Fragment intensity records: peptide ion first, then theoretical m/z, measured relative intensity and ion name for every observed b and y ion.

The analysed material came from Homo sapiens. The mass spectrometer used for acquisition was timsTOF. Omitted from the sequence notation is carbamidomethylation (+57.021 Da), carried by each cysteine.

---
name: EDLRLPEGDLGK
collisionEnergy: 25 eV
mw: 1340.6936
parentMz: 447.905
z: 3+
mass: [204.13, 317.22, 358.16, 358.18, 432.25, 489.27, 492.78, 514.26, 549.32, 606.83, 618.31, 627.35, 715.36, 724.40, 828.45, 853.44, 1025.49]
i: [240, 810, 394, 631, 177, 716, 370, 261, 317, 1000, 656, 150, 154, 129, 86, 209, 65]
assignment: ["y2", "y3", "b3", "y7^2+", "y4", "y5", "y9^2+", "b4", "y10^2+", "y11^2+", "y6", "b5", "y7", "b6", "y8", "b7", "b9"]

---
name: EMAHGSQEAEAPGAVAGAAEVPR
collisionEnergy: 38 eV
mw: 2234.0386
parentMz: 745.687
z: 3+
mass: [272.17, 371.24, 435.25, 435.67, 469.19, 500.28, 535.71, 547.80, 571.23, 571.32, 613.24, 619.76, 642.36, 648.27, 683.79, 699.38, 741.30, 747.88, 770.42, 869.48, 870.34, 940.52, 941.38, 987.99, 997.54, 1070.42, 1094.60, 1141.46, 1165.63, 1366.57, 1465.64]
i: [110, 206, 215, 169, 114, 75, 124, 344, 38, 229, 108, 153, 186, 124, 185, 214, 71, 33, 1000, 208, 105, 36, 121, 100, 134, 104, 205, 221, 76, 53, 66]
assignment: ["y2", "y3", "y9^2+", "b8^2+", "b4", "y4", "b10^2+", "y12^2+", "b11^2+", "y5", "b6", "b12^2+", "y6", "b13^2+", "b14^2+", "y7", "b7", "y16^2+", "y8", "y9", "b8", "y10", "b9", "y21^2+", "y11", "b10", "y12", "b11", "y13", "b14", "b15"]

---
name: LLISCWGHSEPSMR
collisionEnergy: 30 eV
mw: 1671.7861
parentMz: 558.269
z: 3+
mass: [227.18, 306.16, 422.19, 450.70, 490.24, 543.74, 587.32, 592.28, 619.29, 623.76, 667.27, 706.32, 723.82, 773.40, 780.36, 830.42, 843.38, 900.40, 967.48, 1086.48, 1246.51, 1333.54]
i: [166, 152, 296, 287, 143, 320, 102, 157, 170, 377, 1000, 110, 836, 241, 441, 185, 230, 249, 232, 185, 137, 163]
assignment: ["b2", "y2", "y7^2+", "y8^2+", "y4", "y9^2+", "b5", "b10^2+", "y5", "y10^2+", "y11^2+", "y6", "y12^2+", "b6", "y13^2+", "b7", "y7", "y8", "b8", "y9", "y10", "y11"]

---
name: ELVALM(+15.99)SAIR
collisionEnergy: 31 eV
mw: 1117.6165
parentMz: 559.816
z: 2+
mass: [243.13, 288.20, 342.20, 359.24, 446.27, 526.32, 593.31, 706.39, 777.43, 831.43, 876.50]
i: [208, 274, 371, 139, 378, 243, 487, 251, 1000, 212, 340]
assignment: ["b2", "y2", "b3", "y3", "y4", "b5", "y5", "y6", "y7", "b8", "y8"]

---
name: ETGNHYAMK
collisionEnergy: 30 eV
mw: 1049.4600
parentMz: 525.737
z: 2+
mass: [231.10, 278.15, 349.19, 402.16, 512.25, 539.22, 649.31, 702.28, 763.36, 773.32, 820.38, 904.36, 921.42]
i: [163, 291, 209, 374, 1000, 140, 345, 250, 152, 106, 482, 79, 126]
assignment: ["b2", "y2", "y3", "b4", "y4", "b5", "y5", "b6", "y6", "b7", "y7", "b8", "y8"]

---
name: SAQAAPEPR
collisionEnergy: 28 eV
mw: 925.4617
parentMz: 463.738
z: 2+
mass: [272.17, 287.14, 358.17, 401.21, 429.21, 498.27, 526.26, 569.30, 640.34, 655.30, 752.36, 768.40, 839.44]
i: [697, 328, 288, 442, 307, 945, 175, 854, 1000, 248, 153, 380, 248]
assignment: ["y2", "b3", "b4", "y3", "b5", "y4", "b6", "y5", "y6", "b7", "b8", "y7", "y8"]

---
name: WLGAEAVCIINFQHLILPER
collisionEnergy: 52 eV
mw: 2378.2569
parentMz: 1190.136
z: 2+
mass: [401.21, 514.30, 627.38, 628.31, 727.38, 740.47, 877.53, 887.41, 1000.49, 1113.58, 1152.65, 1266.70, 1652.89]
i: [1000, 436, 373, 264, 473, 991, 764, 336, 473, 673, 500, 473, 345]
assignment: ["y3", "y4", "y5", "b6", "b7", "y6", "y7", "b8", "b9", "b10", "y9", "y10", "y13"]

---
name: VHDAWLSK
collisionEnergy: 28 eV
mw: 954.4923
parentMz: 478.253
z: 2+
mass: [234.14, 237.13, 347.23, 352.16, 423.20, 533.31, 604.35, 609.28, 719.37, 722.36, 809.39, 856.43]
i: [387, 609, 290, 290, 256, 475, 842, 323, 1000, 84, 266, 246]
assignment: ["y2", "b2", "y3", "b3", "b4", "y4", "y5", "b5", "y6", "b6", "b7", "y7"]

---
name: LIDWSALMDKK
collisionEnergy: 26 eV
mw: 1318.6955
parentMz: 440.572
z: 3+
mass: [275.21, 342.20, 390.23, 396.72, 521.28, 547.27, 603.81, 615.31, 634.36, 705.40, 792.43, 978.51, 1093.53]
i: [382, 118, 509, 432, 323, 1000, 259, 277, 750, 291, 209, 427, 191]
assignment: ["y2", "b3", "y3", "y7^2+", "y4", "y9^2+", "y10^2+", "b5", "y5", "y6", "y7", "y8", "y9"]

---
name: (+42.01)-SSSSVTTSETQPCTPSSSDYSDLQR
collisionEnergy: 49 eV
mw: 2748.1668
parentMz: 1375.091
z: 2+
mass: [416.26, 490.21, 531.29, 618.32, 692.31, 779.34, 908.38, 983.44, 1009.43, 1137.49, 1254.56, 1355.61, 1394.57, 1495.62, 1612.69]
i: [1000, 500, 420, 507, 586, 453, 520, 427, 347, 460, 273, 280, 247, 360, 653]
assignment: ["y3", "b5", "y4", "y5", "b7", "b8", "b9", "y8", "b10", "b11", "y11", "y12", "b13", "b14", "y14"]

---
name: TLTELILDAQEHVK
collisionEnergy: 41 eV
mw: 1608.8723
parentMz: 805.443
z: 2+
mass: [215.14, 246.18, 316.19, 383.24, 445.23, 512.28, 558.31, 640.34, 671.40, 711.38, 784.48, 826.41, 899.51, 939.49, 970.55, 1052.57, 1098.60, 1165.66, 1294.70, 1364.71, 1395.75]
i: [63, 189, 157, 103, 326, 256, 548, 256, 331, 451, 102, 552, 44, 1000, 82, 315, 36, 219, 96, 41, 149]
assignment: ["b2", "y2", "b3", "y3", "b4", "y4", "b5", "y5", "b6", "y6", "b7", "y7", "b8", "y8", "b9", "y9", "b10", "y10", "y11", "b12", "y12"]

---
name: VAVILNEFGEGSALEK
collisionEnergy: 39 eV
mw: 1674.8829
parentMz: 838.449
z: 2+
mass: [270.18, 276.16, 383.27, 389.24, 460.28, 496.35, 547.31, 604.33, 610.39, 733.37, 739.43, 790.39, 886.50, 937.46, 1066.51, 1072.57, 1129.59, 1180.55, 1287.66, 1293.63, 1406.72]
i: [1000, 554, 647, 348, 368, 206, 196, 343, 328, 402, 647, 711, 358, 740, 186, 206, 304, 701, 191, 225, 284]
assignment: ["b3", "y2", "b4", "y3", "y4", "b5", "y5", "y6", "b6", "y7", "b7", "y8", "b8", "y9", "y10", "b10", "b11", "y11", "b13", "y12", "y13"]

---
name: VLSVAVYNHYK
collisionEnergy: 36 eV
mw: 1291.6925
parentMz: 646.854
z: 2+
mass: [300.19, 310.18, 447.24, 470.30, 561.28, 724.34, 823.41, 894.45, 993.52, 1080.55]
i: [484, 438, 614, 288, 366, 425, 811, 569, 255, 1000]
assignment: ["b3", "y2", "y3", "b5", "y4", "y5", "y6", "y7", "y8", "y9"]